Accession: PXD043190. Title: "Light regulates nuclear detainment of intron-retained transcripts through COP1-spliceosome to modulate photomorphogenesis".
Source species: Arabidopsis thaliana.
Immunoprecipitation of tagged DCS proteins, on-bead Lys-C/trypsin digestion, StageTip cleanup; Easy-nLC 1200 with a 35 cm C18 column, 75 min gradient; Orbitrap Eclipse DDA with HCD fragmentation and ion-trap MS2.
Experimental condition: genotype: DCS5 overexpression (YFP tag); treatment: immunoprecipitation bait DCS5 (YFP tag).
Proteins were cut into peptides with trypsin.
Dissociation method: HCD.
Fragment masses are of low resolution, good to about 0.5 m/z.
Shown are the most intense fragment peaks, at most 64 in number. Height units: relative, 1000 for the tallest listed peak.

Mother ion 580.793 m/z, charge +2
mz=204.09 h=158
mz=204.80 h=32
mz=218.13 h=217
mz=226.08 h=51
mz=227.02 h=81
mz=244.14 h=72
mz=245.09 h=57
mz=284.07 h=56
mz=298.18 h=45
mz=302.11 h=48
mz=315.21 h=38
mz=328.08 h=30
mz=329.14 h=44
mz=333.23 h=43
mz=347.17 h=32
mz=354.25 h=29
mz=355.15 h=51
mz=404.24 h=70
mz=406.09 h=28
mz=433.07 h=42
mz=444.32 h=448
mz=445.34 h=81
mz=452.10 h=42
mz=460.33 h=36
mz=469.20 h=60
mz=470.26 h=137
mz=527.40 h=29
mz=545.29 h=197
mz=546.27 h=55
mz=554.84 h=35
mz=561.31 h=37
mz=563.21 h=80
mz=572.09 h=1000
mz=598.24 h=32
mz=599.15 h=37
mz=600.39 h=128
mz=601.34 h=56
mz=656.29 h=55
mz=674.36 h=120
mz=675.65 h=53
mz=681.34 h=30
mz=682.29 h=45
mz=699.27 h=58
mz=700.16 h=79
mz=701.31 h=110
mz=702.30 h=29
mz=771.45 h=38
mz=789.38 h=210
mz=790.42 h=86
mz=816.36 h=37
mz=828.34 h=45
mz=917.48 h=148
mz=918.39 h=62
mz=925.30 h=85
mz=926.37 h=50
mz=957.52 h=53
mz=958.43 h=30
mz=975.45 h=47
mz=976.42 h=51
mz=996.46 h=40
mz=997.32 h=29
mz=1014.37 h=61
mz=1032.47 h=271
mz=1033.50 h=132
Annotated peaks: y2 +GK 204.09 | y3 +E 333.23 | y4 +A 404.24 | y6 +PV 600.39 | y7 +T 701.31 | y8 +D 816.36 | y9 +T 917.48 | y10 +D 1032.47 | b2 +KD 244.14 | b4 +TD 460.33 | b5 +T 561.31 | b8 +PVA 828.34 | b9 +E 957.52 | y3-H2O 315.21 | b2-H2O 226.08 | b2-NH3 227.02 | b3-NH3 328.08 | b9-H2O^2 470.26 | b10-H2O 996.46 | parent-H2O^2 572.09 | y6 13C 601.34 | y7 13C 702.30 | y9 13C 918.39 | b9 13C 958.43 | b10-H2O 13C 997.32 | y10 13C 1033.50
ID: KDTDTPVAEGK (confident)
Mods: none; Intensity explained: 51%; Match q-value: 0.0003; Stretches of unproven order: P6-V7, G10-K11